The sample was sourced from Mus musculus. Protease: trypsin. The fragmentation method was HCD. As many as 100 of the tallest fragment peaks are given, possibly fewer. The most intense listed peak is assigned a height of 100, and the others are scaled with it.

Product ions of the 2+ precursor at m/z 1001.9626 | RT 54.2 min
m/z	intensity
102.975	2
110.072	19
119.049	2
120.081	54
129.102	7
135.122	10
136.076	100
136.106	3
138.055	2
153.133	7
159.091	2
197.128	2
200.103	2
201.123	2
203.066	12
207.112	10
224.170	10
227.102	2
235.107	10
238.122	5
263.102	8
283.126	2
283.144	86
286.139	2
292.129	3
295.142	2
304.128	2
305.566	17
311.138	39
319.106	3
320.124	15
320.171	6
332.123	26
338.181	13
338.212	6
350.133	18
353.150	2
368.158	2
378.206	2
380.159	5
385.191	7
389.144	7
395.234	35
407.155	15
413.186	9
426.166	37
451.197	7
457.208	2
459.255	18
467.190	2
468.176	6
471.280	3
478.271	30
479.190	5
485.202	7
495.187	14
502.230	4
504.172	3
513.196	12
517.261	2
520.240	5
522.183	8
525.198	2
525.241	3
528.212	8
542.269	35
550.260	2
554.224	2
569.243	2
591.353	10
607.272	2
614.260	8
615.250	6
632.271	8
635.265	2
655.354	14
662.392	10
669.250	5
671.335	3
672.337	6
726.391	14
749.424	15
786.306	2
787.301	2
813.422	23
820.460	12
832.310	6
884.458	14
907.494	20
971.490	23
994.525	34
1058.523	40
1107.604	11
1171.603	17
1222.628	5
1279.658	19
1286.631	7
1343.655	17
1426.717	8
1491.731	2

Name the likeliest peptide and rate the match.
YFDSFGDLSSASAIM(+15.99)GNAK(+6.02)
Probability correct: 99%

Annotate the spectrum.
120.081 imm(F) | 135.122 y1-H2O | 136.076 imm(Y) | 136.106 y1-NH3 | 153.133 y1 | 201.123 internal-LS | 203.066 internal-DS | 207.112 internal-SF-CO | 224.170 y2 | 235.107 internal-SF | 263.102 internal-FD | 283.144 a2 | 286.139 internal-GDL | 292.129 internal-SFG | 311.138 b2 | 319.106 internal-M(+15.99)GN | 320.124 internal-FGD | 332.123 internal-FDS-H2O | 338.212 y3 | 350.133 internal-FDS | 378.206 y4-NH3 | 395.234 y4 | 407.155 internal-DSFG | 426.166 b3 | 478.271 y5-CH4SO | 485.202 a4 | 495.187 b4-H2O | 513.196 b4 | 525.241 y5-NH3 | 542.269 y5 | 591.353 y6-CH4SO | 655.354 y6 | 662.392 y7-CH4SO | 672.337 y14++ | 726.391 y7 | 749.424 y8-CH4SO | 813.422 y8 | 820.460 y9-CH4SO | 832.310 b7 | 884.458 y9 | 907.494 y10-CH4SO | 971.490 y10 | 994.525 y11-CH4SO | 1058.523 y11 | 1107.604 y12-CH4SO | 1171.603 y12 | 1222.628 y13-CH4SO | 1279.658 y14-CH4SO | 1286.631 y13 | 1343.655 y14 | 1426.717 y15-CH4SO

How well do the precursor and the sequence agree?
The theoretical value, m/z 1001.9615, yields a relative error of +1.1 ppm.